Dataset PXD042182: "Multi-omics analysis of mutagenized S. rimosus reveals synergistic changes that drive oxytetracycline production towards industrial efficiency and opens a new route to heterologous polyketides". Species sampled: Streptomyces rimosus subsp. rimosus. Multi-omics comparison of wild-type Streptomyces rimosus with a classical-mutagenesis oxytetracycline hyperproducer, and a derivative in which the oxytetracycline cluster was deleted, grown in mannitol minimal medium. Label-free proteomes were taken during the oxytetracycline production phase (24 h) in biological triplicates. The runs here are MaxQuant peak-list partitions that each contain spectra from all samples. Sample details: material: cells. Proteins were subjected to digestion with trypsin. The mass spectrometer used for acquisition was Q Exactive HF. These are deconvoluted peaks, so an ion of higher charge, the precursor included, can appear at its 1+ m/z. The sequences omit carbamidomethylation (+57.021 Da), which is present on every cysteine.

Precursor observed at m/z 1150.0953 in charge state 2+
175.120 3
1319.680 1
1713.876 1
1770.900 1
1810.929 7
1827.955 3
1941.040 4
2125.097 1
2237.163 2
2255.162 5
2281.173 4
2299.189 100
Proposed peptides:
#1 AGTELPPGTRPLTFGTWIGGDR [60%]
Observed mass: 2298.176 Da
Marked peaks:
  175.120 y1+
  1319.680 y12+
  1713.876 y16-NH3+
  1810.929 y17-NH3+
  1827.955 y17+
  1941.040 y18+
  2125.097 b21+
  2299.189 p+